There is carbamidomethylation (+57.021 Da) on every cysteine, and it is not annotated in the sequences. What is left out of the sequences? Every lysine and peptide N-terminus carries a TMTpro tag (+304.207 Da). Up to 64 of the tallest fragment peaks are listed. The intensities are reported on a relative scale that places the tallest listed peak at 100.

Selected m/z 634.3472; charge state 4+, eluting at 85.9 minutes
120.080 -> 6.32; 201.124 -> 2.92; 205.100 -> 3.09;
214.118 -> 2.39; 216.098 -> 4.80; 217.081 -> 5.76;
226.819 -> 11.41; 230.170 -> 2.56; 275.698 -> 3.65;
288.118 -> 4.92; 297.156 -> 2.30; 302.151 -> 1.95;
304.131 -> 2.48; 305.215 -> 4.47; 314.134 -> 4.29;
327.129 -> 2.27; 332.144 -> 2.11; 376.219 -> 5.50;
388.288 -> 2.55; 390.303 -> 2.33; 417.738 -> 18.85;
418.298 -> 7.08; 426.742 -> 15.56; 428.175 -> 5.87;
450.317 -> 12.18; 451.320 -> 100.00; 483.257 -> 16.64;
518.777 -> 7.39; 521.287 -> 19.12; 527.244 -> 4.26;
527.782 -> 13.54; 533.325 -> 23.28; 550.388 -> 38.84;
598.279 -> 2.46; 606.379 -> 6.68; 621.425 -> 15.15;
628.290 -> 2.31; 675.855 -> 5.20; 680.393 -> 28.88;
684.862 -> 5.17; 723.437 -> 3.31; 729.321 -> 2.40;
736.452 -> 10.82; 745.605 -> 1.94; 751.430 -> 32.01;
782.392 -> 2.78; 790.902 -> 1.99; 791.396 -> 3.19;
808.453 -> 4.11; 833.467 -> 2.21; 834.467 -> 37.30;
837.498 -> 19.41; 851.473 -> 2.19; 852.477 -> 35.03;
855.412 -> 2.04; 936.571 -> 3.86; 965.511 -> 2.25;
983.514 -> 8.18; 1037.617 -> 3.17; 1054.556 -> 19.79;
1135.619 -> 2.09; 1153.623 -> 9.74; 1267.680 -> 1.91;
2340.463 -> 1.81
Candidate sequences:
1. IDFATMAVNTETVTDAVK	high
Modifications: only the fixed ones | Monoisotopic mass: 2533.3595 Da | Mass error: +0.1 ppm | Matched intensity: 70% | Backbone bonds with an ion: 15 of 17 | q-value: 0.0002 | Organism: Bdellovibrio bacteriovorus | Precursor neutral mass: 2533.360 Da | Order not fixed by the main ion series: N9-E11
Assigned peaks: imm F (120.080), int. TV (201.124), int. VN (214.118), int. NT (216.098), int. TD (217.081), y2^2+ (275.698), int. TDA (288.118), int. MAV (302.151), int. ATM (304.131), cleaved tag (305.215), int. TET-H2O (314.134), int. TET (332.144), a1 (390.303), b1 (418.298), y1 (451.320), b2 (533.325), y2 (550.388), y3 (621.425), b3 (680.393), a4 (723.437), y4 (736.452), b4 (751.430), b5-H2O (834.467), y5 (837.498), b5 (852.477), y6 (936.571), b6-H2O (965.511), b6 (983.514), y7 (1037.617), b7 (1054.556), b8-H2O (1135.619), b8 (1153.623), prec^2+ (1267.680)

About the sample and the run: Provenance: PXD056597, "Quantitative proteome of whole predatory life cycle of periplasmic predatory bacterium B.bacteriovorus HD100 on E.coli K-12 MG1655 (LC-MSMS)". The sample was prepared from Bdellovibrio bacteriovorus HD100. Experimental condition: strain: HD100 and K-12 MG1655; material: cell pellet; genotype: wild type; medium: Ca/HEPES buffer. The peptides result from digestion with trypsin. The spectra were recorded on Orbitrap Fusion Lumos.